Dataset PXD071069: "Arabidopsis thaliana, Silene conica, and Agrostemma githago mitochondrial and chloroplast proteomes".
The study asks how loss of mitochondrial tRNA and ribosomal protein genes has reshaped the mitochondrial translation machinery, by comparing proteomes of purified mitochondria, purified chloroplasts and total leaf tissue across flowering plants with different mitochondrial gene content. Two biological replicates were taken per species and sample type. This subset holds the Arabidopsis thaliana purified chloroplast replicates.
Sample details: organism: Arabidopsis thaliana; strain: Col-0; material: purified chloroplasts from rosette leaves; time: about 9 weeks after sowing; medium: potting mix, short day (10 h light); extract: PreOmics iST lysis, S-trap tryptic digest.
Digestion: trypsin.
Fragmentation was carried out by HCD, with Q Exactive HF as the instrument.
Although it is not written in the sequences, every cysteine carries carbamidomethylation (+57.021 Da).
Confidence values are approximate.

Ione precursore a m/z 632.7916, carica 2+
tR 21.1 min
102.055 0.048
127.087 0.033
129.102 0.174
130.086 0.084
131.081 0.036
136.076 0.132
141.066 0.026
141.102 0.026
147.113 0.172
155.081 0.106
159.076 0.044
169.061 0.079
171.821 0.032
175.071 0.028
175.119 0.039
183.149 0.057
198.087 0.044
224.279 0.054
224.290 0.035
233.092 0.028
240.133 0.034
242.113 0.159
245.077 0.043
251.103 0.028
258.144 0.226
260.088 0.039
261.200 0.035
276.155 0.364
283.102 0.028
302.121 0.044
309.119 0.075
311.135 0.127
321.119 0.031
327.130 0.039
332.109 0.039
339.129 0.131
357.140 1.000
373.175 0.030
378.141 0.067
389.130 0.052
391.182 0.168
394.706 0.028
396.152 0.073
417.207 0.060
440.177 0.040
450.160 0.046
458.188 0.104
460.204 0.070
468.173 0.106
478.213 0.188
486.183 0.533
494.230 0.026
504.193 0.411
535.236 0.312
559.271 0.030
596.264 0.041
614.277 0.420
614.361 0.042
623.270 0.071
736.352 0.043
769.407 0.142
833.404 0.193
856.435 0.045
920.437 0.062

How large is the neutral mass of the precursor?
It comes to 1263.569 Da, via (m/z − 1.00728) × 2.

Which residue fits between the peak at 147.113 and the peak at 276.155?
gap=129.042; residue=glutamate (E); residue mass=129.043

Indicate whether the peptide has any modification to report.
Yes. Modification entry: oxidation on M9.

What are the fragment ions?
102.055 [a1], 129.102 [y1-H2O], 130.086 [y1-NH3], 147.113 [y1], 159.076 [a2], 169.061 [b2-H2O], 258.144 [y2-H2O], 276.155 [y2], 327.130 [b4-H2O], 417.207 [y7++], 494.230 [y4], 559.271 [y5-CH4SO], 623.270 [y5], 736.352 [y6], 769.407 [y7-CH4SO], 833.404 [y7], 856.435 [y8-CH4SO], 920.437 [y8]

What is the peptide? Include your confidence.
EGGTSPIEM[Oxidation]AEK (prob. 99%)

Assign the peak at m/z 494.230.
m/z 494.230 = y4; the last 4 residues (MAEK), charge 1+.

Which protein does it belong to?
Adenylyl-sulfate kinase 1, chloroplastic (APK1, Q43295, Arabidopsis thaliana), residues 252 to 263; it is shared, with other genes numbering 2.

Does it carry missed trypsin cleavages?
It has none.